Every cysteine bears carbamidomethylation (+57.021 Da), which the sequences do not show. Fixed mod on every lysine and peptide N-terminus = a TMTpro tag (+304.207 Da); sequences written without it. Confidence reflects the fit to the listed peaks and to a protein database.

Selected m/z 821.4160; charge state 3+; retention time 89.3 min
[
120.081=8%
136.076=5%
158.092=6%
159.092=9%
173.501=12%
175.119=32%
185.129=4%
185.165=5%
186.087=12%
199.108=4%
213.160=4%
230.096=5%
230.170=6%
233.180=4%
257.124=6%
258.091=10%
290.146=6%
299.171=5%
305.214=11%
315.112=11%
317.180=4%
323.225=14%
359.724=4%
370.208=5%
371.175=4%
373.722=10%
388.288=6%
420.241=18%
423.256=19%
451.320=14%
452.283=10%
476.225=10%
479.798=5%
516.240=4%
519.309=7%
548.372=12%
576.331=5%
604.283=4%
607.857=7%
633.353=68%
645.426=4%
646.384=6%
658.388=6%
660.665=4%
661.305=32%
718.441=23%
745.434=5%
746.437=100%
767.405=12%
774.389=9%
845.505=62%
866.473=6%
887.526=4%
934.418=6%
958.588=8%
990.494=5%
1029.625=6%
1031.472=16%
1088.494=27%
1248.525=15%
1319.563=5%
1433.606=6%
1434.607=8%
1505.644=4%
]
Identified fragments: [(175.119, "y1"), (290.146, "y2"), (476.225, "y3"), (604.283, "y4"), (661.305, "y5"), (774.389, "y6"), (934.418, "y7"), (1031.472, "y8"), (516.240, "y8++"), (1088.494, "y9"), (1248.525, "y10"), (1319.563, "y11"), (1433.606, "y12"), (420.241, "b1"), (519.309, "b2"), (576.331, "b3"), (633.353, "b4"), (746.437, "b5"), (845.505, "b6"), (958.588, "b7"), (1029.625, "b8"), (158.092, "y1-NH3"), (718.441, "a5"), (185.129, "int. LA"), (185.165, "int. IV-CO"), (186.087, "int. AN"), (213.160, "int. IV"), (230.096, "int. PC-CO"), (257.124, "int. ANA"), (258.091, "int. PC"), (299.171, "int. LAN"), (315.112, "int. CGP"), (370.208, "int. LANA"), (371.175, "int. PCI"), (159.092, "imm W"), (305.214, "cleaved tag"), (1434.607, "y12 isotope")]
Peptide: DVGGIVLANACGPCIGQWDR, confident
Molecular formula: C99[13C]7H169N29[15N]2O32S2 | Intensity explained: 74% | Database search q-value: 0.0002 | From protein: Aconitate hydratase, mitochondrial (Aco2, Q9ER34) | Location: 438-457 | Protein's organism: Rattus norvegicus | Precursor neutral mass: 2461.226 Da | Order taken from the database: none

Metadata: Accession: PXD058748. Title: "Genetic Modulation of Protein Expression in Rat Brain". Biological source: Rattus norvegicus. Recorded for this sample: material: whole brain. Proteins were proteolysed with trypsin. These are HCD spectra acquired on Orbitrap Fusion.